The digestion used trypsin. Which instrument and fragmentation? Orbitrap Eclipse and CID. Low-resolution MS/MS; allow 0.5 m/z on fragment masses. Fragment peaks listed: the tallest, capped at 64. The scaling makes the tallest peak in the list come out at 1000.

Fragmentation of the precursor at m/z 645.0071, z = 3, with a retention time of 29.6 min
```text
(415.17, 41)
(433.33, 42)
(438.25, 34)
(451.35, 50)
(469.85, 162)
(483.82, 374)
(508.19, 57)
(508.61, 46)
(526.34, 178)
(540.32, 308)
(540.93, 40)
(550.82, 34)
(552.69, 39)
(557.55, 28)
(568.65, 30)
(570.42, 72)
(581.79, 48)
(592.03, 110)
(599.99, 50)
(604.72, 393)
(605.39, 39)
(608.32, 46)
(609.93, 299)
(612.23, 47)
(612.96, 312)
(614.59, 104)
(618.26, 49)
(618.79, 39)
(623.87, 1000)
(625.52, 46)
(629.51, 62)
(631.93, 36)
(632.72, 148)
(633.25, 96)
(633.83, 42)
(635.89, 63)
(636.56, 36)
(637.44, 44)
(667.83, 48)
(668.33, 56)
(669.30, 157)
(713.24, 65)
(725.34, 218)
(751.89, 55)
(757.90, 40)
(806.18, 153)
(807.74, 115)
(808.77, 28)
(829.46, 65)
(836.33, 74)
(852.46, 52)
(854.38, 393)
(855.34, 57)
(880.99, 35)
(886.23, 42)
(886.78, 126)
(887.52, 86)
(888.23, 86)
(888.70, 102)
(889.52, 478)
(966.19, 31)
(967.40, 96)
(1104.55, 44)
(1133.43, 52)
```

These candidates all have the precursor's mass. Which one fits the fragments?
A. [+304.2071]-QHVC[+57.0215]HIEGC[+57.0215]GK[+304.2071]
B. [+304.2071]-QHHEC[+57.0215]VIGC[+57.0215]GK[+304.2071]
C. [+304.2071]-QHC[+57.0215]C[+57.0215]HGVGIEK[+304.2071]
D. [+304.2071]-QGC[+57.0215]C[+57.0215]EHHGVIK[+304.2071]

(A)

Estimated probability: 99%
Annotated peaks:
451.35 → y1
508.19 → y2
668.33 → y3
725.34 → y4
854.38 → y5
967.40 → y6
1104.55 → y7
632.72 → y8^2
570.42 → b2
669.30 → b3
829.46 → b4
483.82 → b5^2
540.32 → b6^2
604.72 → b7^2
855.34 → y5 13C